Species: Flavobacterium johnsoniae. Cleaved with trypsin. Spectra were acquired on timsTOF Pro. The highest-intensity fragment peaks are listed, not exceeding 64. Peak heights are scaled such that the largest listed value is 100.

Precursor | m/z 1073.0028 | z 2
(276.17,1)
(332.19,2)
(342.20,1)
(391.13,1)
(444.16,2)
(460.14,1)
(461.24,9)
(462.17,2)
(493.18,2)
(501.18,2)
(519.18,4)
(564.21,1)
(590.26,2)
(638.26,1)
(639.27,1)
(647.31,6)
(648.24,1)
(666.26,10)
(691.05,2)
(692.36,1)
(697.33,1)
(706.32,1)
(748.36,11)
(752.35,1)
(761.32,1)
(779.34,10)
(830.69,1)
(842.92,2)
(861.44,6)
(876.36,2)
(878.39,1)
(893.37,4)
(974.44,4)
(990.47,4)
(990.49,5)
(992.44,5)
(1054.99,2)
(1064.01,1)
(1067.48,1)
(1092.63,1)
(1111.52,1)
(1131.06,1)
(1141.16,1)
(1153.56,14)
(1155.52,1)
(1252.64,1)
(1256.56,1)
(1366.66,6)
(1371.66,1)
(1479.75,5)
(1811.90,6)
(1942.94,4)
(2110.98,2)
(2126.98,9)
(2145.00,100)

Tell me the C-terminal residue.
Lysine, K.

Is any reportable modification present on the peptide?
No reportable modification.

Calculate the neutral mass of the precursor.
The expression (m/z − 1.00728) × 2 evaluates to 2143.991 Da.

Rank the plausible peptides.
SDMGAGFLNVYELTWEGQK
P(correct): 0.99
Competing matches: nothing close

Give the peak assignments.
2145.00 precursor; 1153.56 y(9); 748.36 y(6); 666.26 b(7); 779.34 b(8); 461.24 y(4); 647.31 y(5); 861.44 y(7); 1366.66 y(11); 1811.90 y(16); 990.49 y(8); 992.44 b(10); 1479.75 y(12); 893.37 b(9); 519.18 b(6); 1942.94 y(17); 974.44 b(10)-H2O; 332.19 y(3); 876.36 b(9)-NH3; 444.16 b(5)-H2O; 462.17 b(5); 501.18 b(6)-H2O; 761.32 b(8)-H2O; 1252.64 y(10); 391.13 b(4); 1155.52 b(11); 648.24 b(7)-H2O; 638.26 a(7); 1064.01 precursor-H2O++

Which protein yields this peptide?
2-dehydro-3-deoxyphosphooctonate aldolase (SAMN05444388_10464, A0A1M5M7V9), residues 106 to 124; it is shared, with other genes numbering 1.

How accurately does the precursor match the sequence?
Calc. m/z 1073.0015, error +1.2 ppm.

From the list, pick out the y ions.
y3, y4, y5, y6, y7, y8, y9, y10, y11, y12, y16 and y17.